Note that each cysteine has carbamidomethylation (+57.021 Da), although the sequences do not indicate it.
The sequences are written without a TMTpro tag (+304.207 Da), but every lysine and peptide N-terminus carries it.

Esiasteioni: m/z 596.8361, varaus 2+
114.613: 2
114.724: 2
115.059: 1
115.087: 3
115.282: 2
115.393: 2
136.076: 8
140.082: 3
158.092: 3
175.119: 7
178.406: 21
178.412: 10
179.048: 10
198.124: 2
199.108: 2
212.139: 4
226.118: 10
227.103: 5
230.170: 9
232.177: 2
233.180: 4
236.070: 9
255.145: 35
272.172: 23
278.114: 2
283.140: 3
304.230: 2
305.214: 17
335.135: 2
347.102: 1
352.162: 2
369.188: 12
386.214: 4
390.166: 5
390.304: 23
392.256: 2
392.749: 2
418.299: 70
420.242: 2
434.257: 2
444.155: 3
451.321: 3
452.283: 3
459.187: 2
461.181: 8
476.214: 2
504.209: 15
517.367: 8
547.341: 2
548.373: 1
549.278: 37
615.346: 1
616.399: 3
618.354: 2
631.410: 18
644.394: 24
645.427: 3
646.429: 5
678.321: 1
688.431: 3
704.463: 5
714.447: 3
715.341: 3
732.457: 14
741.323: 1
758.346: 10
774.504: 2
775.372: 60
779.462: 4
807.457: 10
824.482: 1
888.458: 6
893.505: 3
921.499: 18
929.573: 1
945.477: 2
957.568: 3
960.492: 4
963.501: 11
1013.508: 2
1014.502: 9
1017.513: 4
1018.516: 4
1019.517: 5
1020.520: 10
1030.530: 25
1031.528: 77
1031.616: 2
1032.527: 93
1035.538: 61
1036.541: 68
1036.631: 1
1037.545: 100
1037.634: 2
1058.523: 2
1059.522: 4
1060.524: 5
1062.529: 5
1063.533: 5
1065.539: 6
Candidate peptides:
1. LPEYNPR (confidence 0.99)
Chemical formula: C48[13C]7H86N12[15N]2O15
Intensity explained: 35%
Bond coverage: 6 of 6
Protein: Protein RCC2 (RCC2, Q9P258)
Position in protein: 514-520
Protein's organism: Homo sapiens
Order not shown by the fragments: none
Interpreted peaks:
- y1+, 175.119
- y2+, 272.172
- y3+, 386.214
- y4+, 549.278
- y5+, 678.321
- y6+, 775.372
- b1+, 418.299
- b3+, 644.394
- b4+, 807.457
- b5+, 921.499
- y1-NH3+, 158.092
- y2-NH3+, 255.145
- y3-NH3+, 369.188
- y6-NH3+, 758.346
- a1+, 390.304
- a3+, 616.399
- a4+, 779.462
- a5+, 893.505
- internal PEY, 390.166
- internal PEYN, 504.209
- Imm-Y, 136.076
- intact tag, 305.214

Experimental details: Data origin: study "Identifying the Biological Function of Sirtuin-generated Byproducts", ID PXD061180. Sample organism: Homo sapiens. The sample: strain: HCT116; material: cell lysate; extract: soluble fraction after 48-58 °C heat gradient; multiplexed treatments: water control, O-acetyl-ADP-ribose, ADP-ribose, nicotinamide, NAD, AMP (1 mM each). Proteins were proteolysed with trypsin. Instrument = Orbitrap Fusion Lumos; fragmentation = HCD.